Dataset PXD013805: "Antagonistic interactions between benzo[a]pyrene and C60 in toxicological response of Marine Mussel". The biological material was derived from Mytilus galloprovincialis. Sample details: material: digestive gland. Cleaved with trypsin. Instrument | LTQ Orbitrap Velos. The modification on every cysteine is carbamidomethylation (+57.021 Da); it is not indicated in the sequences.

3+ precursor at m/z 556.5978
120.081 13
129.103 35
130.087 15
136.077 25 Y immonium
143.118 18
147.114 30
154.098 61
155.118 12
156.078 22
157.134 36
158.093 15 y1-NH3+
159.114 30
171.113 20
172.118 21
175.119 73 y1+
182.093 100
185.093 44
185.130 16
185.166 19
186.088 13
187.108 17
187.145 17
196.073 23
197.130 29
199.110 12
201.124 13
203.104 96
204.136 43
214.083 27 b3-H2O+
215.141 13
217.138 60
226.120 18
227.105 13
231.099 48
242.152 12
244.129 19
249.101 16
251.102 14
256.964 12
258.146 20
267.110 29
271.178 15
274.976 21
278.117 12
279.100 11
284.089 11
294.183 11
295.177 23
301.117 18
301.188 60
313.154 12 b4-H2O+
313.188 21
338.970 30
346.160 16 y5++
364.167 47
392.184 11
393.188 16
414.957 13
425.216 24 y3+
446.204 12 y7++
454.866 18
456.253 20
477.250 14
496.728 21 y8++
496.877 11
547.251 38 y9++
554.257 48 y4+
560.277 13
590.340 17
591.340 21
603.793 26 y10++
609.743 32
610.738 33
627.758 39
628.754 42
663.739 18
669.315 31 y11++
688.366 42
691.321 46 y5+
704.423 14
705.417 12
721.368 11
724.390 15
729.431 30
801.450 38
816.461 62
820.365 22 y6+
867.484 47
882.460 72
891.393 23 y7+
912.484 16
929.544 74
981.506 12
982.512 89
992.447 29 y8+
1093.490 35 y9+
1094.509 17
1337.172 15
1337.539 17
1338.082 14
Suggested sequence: GSSVMLTTAEHEYSR
Certainty: 99%
Modified residues: none; Molecular formula: C69H110N20O26S; Error: +5.7 ppm; Explained intensity: 19%; Bonds covered: 10 of 14; Protein's organism: Mytilus galloprovincialis; Measured neutral mass: 1666.772 Da; Stretches of unproven order: G1-V4, Y13-S14